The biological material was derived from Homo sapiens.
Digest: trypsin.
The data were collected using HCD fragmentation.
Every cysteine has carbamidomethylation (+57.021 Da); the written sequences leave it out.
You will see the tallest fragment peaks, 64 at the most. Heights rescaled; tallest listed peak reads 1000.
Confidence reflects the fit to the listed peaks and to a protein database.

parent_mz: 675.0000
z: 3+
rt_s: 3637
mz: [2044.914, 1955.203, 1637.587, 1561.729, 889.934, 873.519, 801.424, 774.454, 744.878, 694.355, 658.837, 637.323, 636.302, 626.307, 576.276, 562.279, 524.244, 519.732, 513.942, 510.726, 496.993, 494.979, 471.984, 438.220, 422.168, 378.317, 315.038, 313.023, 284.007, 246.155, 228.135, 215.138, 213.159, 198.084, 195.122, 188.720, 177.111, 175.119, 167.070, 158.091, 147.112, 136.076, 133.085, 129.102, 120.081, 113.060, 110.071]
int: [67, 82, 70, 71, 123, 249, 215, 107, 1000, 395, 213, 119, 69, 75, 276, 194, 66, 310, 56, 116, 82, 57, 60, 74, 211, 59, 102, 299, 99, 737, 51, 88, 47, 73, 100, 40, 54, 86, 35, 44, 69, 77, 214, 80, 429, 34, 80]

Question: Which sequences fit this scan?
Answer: (-17.03)-QYFITAGLRDTHIYDAR
Estimated confidence: probable, 90%

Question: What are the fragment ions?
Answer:
744.88,y13(2+)
246.16,y2
120.08,Imm-F
694.36,y12(2+)
801.42,y14(2+)
658.84,y11(2+)
422.17,b3
637.32,y5
215.14,int(IT)
175.12,y1
110.07,Imm-H
136.08,Imm-Y
438.22,y7(2+)
636.30,b5
524.24,y4
158.09,y1-NH3

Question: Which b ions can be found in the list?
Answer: b3 and b5.